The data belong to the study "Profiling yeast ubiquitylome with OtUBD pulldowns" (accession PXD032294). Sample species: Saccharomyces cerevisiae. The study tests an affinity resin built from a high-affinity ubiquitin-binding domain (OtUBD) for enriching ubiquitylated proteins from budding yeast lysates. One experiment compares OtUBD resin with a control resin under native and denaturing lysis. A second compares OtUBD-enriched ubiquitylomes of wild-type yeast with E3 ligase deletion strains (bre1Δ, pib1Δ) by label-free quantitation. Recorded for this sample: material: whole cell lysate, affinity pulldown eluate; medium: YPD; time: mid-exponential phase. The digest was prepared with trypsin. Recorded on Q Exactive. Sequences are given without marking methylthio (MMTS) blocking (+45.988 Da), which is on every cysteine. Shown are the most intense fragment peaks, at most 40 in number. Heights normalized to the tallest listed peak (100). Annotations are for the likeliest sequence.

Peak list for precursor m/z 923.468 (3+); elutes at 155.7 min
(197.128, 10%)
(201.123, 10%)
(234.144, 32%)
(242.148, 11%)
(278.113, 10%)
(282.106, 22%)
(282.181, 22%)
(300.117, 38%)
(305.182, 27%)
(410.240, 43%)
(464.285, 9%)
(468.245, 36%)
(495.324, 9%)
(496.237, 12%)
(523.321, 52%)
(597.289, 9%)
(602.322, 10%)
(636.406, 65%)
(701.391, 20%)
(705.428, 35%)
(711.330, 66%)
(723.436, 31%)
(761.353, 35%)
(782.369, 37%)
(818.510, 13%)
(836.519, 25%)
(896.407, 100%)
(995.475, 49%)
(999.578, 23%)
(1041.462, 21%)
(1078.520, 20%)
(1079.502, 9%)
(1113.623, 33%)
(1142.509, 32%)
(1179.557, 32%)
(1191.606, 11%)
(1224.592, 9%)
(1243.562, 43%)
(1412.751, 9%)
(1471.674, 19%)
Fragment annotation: y2 (234.14), y3 (305.18), y4 (468.25), y5 (597.29), y7 (711.33), y8 (782.37), y9 (896.41), y10 (995.48), y11 (1142.51), y12 (1243.56), y14 (1471.67), b3 (282.18), b4 (410.24), b5 (523.32), b6 (636.41), b7 (723.44), b8 (836.52), b9 (999.58), b10 (1113.62), b13 (1412.75), y11-CH4SO (1078.52), y12-CH4SO (1179.56), b7-H2O (705.43), b8-H2O (818.51), a5 (495.32), LS internal (201.12), IQ internal (242.15), YN internal (278.11), PSD-H2O internal (282.11), PSD internal (300.12)
First choice: PAIQLLSLYNPSDLTM(+15.99)VNAGGEYASK
Chance of being right: 99%
Could also be: -
Modified residues: oxidation on M16 | Molecular formula: C122H194N30O41S | Protein match: Cell division control protein 1 (CDC1, P40986) | Taxon: Saccharomyces cerevisiae | Measured neutral mass: 2767.382 Da | Residues whose order the peaks leave open: P1-I3, P11-S12, S25-K26